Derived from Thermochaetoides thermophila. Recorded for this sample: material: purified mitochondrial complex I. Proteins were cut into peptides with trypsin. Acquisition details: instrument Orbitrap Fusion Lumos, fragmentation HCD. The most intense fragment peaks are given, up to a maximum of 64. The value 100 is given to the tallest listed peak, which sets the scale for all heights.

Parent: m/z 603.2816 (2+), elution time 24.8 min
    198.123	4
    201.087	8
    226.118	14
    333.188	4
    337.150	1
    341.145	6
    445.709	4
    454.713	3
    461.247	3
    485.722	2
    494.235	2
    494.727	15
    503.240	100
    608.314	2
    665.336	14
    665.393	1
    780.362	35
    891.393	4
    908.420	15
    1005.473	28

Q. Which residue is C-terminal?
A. Arginine, symbol R.

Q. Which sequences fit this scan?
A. {"AEPQDGFQGTR": "almost certain"}

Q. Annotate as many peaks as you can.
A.
  198.123 internal-PQ-CO
  201.087 b2
  226.118 internal-PQ
  333.188 y3
  341.145 internal-PQD
  445.709 y8-H2O++
  454.713 y8++
  461.247 y4
  494.235 y9-H2O++
  494.727 y9-NH3++
  503.240 y9++
  608.314 y5
  665.336 y6
  780.362 y7
  891.393 y8-NH3
  908.420 y8
  1005.473 y9

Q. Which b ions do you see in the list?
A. b2.